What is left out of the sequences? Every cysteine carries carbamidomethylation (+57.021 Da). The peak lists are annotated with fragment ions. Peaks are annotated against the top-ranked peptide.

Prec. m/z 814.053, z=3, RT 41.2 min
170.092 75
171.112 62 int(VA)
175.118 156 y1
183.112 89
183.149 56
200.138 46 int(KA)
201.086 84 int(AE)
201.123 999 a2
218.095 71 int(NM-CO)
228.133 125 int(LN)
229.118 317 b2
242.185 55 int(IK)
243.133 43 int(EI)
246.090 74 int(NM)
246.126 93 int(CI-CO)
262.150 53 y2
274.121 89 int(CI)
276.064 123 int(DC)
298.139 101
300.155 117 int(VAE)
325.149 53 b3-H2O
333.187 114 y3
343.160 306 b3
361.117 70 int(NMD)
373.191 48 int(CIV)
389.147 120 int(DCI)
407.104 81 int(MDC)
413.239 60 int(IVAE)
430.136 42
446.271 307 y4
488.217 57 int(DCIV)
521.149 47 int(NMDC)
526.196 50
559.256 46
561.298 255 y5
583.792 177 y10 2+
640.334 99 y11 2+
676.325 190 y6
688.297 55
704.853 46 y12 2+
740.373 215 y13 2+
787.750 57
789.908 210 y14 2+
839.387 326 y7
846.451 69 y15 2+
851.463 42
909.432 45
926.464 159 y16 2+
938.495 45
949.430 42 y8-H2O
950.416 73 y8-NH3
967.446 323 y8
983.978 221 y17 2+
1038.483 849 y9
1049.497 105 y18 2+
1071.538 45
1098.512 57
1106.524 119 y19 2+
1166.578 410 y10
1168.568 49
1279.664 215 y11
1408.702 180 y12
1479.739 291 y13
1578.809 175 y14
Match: DLNMDCIVAEIKAQYDDIASR (secure)
Molecular formula: C102H166N28O37S2
Theoretical neutral mass: 2439.1410 Da
Backbone bonds with an ion: 19 of 20
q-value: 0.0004
Order taken from the database: D1-L2

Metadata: The sample comes from Mus musculus. Sample details: genotype: wild type; treatment: anti-MCCA antibody pull-down. The enzyme used for digestion was trypsin. Instrument: Q Exactive; fragmentation: HCD.